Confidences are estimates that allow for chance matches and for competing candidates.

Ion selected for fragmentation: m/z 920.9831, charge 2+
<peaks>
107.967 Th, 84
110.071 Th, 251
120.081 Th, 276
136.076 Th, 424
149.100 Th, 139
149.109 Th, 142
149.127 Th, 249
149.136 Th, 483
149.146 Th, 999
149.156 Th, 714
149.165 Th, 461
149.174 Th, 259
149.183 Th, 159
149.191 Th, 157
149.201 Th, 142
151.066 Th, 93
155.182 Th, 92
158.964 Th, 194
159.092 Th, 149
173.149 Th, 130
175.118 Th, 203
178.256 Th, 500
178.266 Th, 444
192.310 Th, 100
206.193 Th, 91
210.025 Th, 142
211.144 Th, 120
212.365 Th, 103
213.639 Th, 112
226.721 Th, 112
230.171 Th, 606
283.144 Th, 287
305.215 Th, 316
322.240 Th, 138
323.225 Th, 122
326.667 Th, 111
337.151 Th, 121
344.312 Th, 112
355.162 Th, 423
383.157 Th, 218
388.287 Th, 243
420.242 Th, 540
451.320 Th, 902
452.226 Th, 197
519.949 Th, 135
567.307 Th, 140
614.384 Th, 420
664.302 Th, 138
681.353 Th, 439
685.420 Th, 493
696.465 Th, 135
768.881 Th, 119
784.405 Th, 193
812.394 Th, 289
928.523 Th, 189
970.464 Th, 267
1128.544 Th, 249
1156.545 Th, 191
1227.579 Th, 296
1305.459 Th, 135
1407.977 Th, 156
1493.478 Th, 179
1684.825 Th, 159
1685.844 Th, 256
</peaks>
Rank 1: [+304.2071]-DFNMTGWAYK[+304.2071]
Estimated confidence: 99%
Modifications: a TMTpro tag on the N-terminus and a TMTpro tag on K10
Calculated mass: 1839.9475 Da
Mass error: +2.3 ppm
Protein: Protein phosphatase 1H (Ppm1h, Q3UYC0)
Neutral mass: 1839.952 Da
Ion assignments: imm. F (120.081), imm. Y (136.076), imm. W (159.092), intact tag (305.215), b1 (420.242), y1 (451.320), b2 (567.307), y2 (614.384), b3 (681.353), y3 (685.420), b4 (812.394), y5 (928.523), b6 (970.464), a7 (1128.544), b7 (1156.545), b8 (1227.579)

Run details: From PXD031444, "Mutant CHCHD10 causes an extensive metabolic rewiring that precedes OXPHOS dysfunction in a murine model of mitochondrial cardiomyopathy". The sample comes from Mus musculus. Conditions of this sample: material: heart. The sample was digested using trypsin. Instrument: Orbitrap Fusion Lumos, HCD.